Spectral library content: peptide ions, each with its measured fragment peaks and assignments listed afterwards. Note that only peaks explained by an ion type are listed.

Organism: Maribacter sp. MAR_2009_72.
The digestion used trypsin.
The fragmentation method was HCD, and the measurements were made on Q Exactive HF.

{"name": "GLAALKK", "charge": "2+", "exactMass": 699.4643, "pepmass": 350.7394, "mz": [84.081, 86.097, 129.102, 130.086, 143.117, 147.113, 171.113, 242.150, 257.198, 275.206, 285.191, 313.186, 388.290, 459.328], "intensity": [33, 100, 47, 6, 9, 11, 2, 8, 3, 8, 3, 4, 3, 17], "ann": ["immonium K-17", "immonium L/I", "y1-18", "y1-17", "a2", "y1", "b2", "b3", "y2-18", "y2", "a4", "b4", "y3", "y4"]}
ID confidence: 85%
Runners-up: LGAALKK, 10%

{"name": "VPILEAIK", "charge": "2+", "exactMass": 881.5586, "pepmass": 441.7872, "mz": [70.066, 72.081, 84.045, 84.081, 86.097, 102.055, 129.102, 130.086, 147.113, 169.134, 183.149, 197.128, 211.144, 243.136, 260.197, 314.171, 324.227, 331.234, 392.252, 427.254, 453.272, 460.276, 524.308, 573.361, 686.442], "intensity": [72, 69, 5, 11, 68, 3, 15, 13, 22, 14, 43, 13, 20, 2, 7, 8, 3, 8, 100, 8, 5, 7, 11, 40, 16], "ann": ["immonium P", "immonium V", "immonium E-18", "immonium K-17", "immonium L/I", "immonium E", "y1-18", "y1-17", "y1", "a2", "PI-28 internal", "b2", "PI internal", "LE internal", "y2", "LEA internal", "PIL internal", "y3", "y7^2", "ILEA internal", "PILE internal", "y4", "PILEA internal", "y5", "y6"]}
ID confidence: 99%

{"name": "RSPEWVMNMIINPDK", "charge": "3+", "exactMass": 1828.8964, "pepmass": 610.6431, "mz": [129.102, 130.086, 147.113, 159.092, 199.181, 200.139, 218.096, 227.177, 228.134, 246.091, 341.221, 359.187, 456.215, 470.236, 473.236, 586.319, 628.322, 656.313, 699.411, 727.386, 755.383, 830.441, 858.427, 886.427, 927.462, 944.481, 1000.458, 1075.537, 1131.508], "intensity": [43, 9, 25, 26, 12, 13, 11, 10, 15, 100, 9, 63, 11, 38, 30, 53, 10, 80, 33, 18, 71, 17, 10, 28, 11, 27, 36, 15, 15], "ann": ["y1-18", "y1-17", "y1", "immonium W", "II-28 internal", "IN-28 internal", "MN-28 internal", "II internal", "IN internal", "MN internal", "IIN internal", "y3", "y4-17", "b4", "y4", "y5", "a5", "b5", "y6", "a6", "b6", "y7", "a7", "b7", "y8-17", "y8", "b8", "y9", "b9"]}
ID confidence: 90%

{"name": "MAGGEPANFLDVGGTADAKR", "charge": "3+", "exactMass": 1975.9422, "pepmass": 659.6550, "mz": [169.097, 173.092, 175.090, 175.119, 186.088, 187.072, 203.085, 244.093, 283.140, 315.130, 374.251, 430.208, 446.170, 560.317, 653.656, 718.380, 728.300, 757.396, 766.396, 775.406, 874.475, 887.945, 923.460, 989.501, 1102.580, 1249.654, 1363.694], "intensity": [12, 14, 59, 46, 11, 10, 29, 17, 28, 11, 26, 17, 13, 12, 16, 26, 13, 14, 62, 100, 50, 18, 12, 81, 49, 23, 12], "ann": ["PA internal", "TA internal", "a2", "y1", "AN internal", "GE internal", "b2", "GGE internal", "PAN internal", "AGGE internal", "y3", "PANF internal", "b5", "y5", "p-18^3", "y7", "b8", "y8-18", "y15^2", "y8", "y9", "y18^2", "y19^2", "y10", "y11", "y12", "y13"]}
ID confidence: 99%